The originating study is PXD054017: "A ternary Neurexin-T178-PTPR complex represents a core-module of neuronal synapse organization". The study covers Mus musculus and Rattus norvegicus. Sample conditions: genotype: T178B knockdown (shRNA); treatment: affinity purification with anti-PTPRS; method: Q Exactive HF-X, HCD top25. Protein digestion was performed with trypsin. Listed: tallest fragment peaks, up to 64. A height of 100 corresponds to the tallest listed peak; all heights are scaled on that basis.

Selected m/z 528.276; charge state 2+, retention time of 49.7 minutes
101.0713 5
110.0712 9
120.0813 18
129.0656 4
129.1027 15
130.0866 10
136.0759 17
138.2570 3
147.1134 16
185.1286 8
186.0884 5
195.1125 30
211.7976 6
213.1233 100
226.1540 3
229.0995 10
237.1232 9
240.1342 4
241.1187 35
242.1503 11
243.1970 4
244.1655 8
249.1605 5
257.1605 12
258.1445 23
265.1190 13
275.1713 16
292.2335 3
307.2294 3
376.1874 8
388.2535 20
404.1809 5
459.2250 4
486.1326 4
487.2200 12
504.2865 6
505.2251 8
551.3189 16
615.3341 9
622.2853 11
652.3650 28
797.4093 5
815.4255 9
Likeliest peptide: (+27.99)-AIYEYLQK
Estimated probability: 0.85
Modifications: formylation on the N-terminus
Elemental formula: C50H74N10O15
Matched intensity: 60%
Bond coverage: 6 of 7
Neutral mass: 1054.537 Da
Interpreted peaks: {"147.1134": "y1", "275.1713": "y2", "388.2535": "y3", "551.3189": "y4", "213.1233": "b2", "376.1874": "b3", "505.2251": "b4", "129.1027": "y1-H2O", "130.0866": "y1-NH3", "257.1605": "y2-H2O", "258.1445": "y2-NH3", "195.1125": "b2-H2O", "487.2200": "b4-H2O", "185.1286": "a2", "242.1503": "internal LQ", "101.0713": "imm(Q)", "136.0759": "imm(Y)"}